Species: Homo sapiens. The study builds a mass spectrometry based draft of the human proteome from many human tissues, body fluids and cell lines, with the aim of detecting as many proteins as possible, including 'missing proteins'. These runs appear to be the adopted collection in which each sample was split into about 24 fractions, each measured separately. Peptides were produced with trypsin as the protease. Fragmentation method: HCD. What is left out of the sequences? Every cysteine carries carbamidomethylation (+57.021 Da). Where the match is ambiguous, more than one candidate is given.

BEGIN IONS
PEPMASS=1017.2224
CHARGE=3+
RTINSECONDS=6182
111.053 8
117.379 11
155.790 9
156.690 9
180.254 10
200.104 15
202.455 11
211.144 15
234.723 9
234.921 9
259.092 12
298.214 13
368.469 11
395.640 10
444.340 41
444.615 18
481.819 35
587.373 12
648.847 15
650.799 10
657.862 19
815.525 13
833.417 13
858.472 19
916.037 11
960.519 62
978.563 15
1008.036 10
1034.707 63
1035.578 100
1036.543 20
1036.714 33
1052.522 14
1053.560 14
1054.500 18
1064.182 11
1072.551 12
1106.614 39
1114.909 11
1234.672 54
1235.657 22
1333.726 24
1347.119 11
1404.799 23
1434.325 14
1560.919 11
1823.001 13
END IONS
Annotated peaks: 978.563: y8; 1035.578: y9 +G; 1106.614: y10 +A; 1234.672: y11 +Q; 1333.726: y12 +V; 1404.799: y13 +A; 298.214: b3 +IAI; 960.519: b10
Interpretation: IAIFGATGQTGLTTLAQAVQAGYEVTVLVR as its M+1 isotope [fair]; IAIFGATGQ[Deamidated]TGLTTLAQAVQAGYEVTVLVR [speculative]; IAIFGATGQTGLTTLAQ[Deamidated]AVQAGYEVTVLVR [speculative]
Protein: Flavin reductase (NADPH) (BLVRB, P30043)
Protein positions: 6-35
Organism: Homo sapiens
Precursor neutral mass: 3048.645 Da (M+1 peak)